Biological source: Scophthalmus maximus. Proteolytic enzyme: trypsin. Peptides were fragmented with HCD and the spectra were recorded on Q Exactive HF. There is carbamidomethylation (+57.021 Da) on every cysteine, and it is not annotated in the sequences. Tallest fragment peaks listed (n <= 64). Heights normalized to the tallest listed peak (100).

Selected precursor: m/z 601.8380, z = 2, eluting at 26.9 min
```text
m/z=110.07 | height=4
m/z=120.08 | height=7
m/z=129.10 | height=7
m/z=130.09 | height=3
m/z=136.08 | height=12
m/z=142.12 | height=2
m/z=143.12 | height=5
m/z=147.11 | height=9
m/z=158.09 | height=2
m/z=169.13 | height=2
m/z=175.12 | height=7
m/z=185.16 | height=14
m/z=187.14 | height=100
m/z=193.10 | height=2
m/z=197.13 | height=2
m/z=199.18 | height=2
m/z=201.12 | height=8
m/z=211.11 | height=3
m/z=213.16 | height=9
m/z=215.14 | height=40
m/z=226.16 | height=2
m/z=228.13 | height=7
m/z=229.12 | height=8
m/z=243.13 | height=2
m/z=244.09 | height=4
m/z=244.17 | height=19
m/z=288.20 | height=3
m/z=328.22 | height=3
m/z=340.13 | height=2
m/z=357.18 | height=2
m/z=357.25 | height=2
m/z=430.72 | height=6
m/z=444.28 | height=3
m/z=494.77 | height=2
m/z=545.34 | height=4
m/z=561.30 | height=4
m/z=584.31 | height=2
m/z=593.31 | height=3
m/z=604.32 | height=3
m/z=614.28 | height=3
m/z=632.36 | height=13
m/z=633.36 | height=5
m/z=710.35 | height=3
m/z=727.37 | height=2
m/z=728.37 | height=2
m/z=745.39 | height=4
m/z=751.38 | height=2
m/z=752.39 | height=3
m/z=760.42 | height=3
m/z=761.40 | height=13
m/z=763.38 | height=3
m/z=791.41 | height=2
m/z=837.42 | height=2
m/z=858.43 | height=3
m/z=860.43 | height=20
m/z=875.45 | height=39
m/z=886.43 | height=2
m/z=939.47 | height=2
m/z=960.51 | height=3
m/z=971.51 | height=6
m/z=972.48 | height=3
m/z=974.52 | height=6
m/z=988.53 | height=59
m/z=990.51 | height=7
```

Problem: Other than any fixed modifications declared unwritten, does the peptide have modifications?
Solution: Negative.

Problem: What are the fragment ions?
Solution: 147.11: y1 +K | 244.17: y2 +P | 357.25: y3 +L | 444.28: y4 +S | 632.36: y6 +ST | 761.40: y7 +E | 875.45: y8 +N | 988.53: y9 +L | 494.77: y9^2 | 215.14: b2 +TI | 328.22: b3 +L | 129.10: y1-H2O | 130.09: y1-NH3 | 226.16: y2-H2O | 971.51: y9-NH3 | 197.13: b2-H2O | 187.14: a2 | 201.12: SL internal | 228.13: LN internal | 244.09: NE internal | 357.18: LNE internal

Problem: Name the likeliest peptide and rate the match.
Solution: TILNESTSLPK
Posterior probability: 99%